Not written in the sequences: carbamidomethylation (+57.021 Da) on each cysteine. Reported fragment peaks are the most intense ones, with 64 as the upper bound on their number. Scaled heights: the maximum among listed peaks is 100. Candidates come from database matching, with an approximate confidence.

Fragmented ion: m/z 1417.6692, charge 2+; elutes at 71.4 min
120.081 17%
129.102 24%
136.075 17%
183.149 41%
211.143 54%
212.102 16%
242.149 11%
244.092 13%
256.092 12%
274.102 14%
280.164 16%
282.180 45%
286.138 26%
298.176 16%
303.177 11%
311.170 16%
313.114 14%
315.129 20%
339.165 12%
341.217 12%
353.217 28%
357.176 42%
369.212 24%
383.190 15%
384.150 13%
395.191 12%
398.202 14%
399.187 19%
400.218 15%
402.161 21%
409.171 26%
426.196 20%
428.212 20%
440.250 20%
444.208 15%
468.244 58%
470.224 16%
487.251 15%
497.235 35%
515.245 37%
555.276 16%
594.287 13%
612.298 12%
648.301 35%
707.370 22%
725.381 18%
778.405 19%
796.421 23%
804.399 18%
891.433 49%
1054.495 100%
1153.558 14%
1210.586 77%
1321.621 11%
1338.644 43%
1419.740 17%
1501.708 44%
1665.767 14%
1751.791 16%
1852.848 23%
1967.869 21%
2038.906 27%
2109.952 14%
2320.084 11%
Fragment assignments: 648.301 y6, 804.399 y7 +R, 891.433 y8 +S, 1054.495 y9 +Y, 1153.558 y10 +V, 1210.586 y11 +G, 1338.644 y12 +Q, 1501.708 y13 +Y, 1751.791 y15 +SY, 1852.848 y16 +T, 1967.869 y17 +D, 2038.906 y18 +A, 2109.952 y19 +A, 2320.084 y21 +PL, 242.149 b3 +AGL, 357.176 b4 +D, 428.212 b5 +A, 515.245 b6 +S, 612.298 b7 +P, 725.381 b8 +L, 796.421 b9 +A, 1321.621 b25^2, 339.165 b4-18, 497.235 b6-18, 594.287 b7-18, 707.370 b8-18, 778.405 b9-18, 400.218 a5, 487.251 a6, 183.149 int PL-28, 211.143 int PL, 256.092 int DAS-18, 274.102 int DAS, 280.164 int SPL-18, 282.180 int PLA, 286.138 int GLD, 298.176 int SPL, 353.217 int PLAA, 369.212 int ASPL, 468.244 int PLAAD, 136.075 imm(Y)
ID: AGLDASPLAADTSYYQGVYSRPIMNSS 0.99
Formula: C123H188N32O43S
Calculated mass: 2833.3229 Da
Error: +0.3 ppm
Order taken from the database: A1-L3, S13-Y14, P22-N25

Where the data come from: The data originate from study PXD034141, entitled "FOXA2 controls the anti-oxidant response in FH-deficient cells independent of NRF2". The sample was obtained from Mus musculus. The sample: strain: Fh1-/- clone 1 cell line; material: cells; genotype: Fh1 knockout; time: 48 hours culture; extract: RIME immunoprecipitation, on-bead tryptic digest. Proteolytic enzyme: trypsin. Acquisition: HCD on Q Exactive HF.